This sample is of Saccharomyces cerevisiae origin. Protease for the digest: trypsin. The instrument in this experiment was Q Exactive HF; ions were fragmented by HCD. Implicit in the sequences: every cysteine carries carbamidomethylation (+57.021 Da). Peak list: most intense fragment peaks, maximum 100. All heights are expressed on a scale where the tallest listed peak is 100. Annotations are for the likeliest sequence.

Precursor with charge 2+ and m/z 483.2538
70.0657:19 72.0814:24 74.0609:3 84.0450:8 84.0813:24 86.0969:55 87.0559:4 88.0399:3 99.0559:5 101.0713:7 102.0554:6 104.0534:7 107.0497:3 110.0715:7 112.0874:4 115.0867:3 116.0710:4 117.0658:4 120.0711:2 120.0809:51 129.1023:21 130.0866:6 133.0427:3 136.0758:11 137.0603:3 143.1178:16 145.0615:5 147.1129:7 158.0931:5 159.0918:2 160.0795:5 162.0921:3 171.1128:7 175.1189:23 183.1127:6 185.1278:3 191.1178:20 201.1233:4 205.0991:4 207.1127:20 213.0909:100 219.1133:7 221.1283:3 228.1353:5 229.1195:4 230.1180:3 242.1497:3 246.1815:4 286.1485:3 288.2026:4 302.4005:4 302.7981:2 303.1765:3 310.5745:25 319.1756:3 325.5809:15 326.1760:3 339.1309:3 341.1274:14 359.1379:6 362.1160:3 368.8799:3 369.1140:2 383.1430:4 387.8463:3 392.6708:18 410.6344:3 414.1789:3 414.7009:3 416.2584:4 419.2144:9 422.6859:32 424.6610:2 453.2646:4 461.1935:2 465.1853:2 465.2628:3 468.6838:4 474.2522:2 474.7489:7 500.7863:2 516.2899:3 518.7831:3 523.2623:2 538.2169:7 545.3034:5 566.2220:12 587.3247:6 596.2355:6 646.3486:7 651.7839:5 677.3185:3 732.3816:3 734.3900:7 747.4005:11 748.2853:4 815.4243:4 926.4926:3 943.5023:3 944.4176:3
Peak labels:
175.1189 y1 +R
303.1765 y2 +Q
416.2584 y3 +L
545.3034 y4 +E
646.3486 y5 +T
747.4005 y6 +T
219.1133 b2 +AF
158.0931 y1-NH3
286.1485 y2-NH3
191.1178 a2
474.2522 p-H2O++
474.7489 p-NH3++
74.0609 Imm-T
84.0450 Imm-E-H2O
86.0969 Imm-L/I
101.0713 Imm-Q
102.0554 Imm-E
112.0874 Imm-R-NH3
120.0809 Imm-F
Suggested sequence: AFTTELQR 90%
Modifications: none | Precursor error: -4.9 ppm | Explained intensity: 28% | Cleavages seen: 6 of 7 | Protein match: S-adenosyl-L-methionine-dependent tRNA 4-demethylwyosine synthase (TYW1, Q08960) | Order not shown by the fragments: A1-F2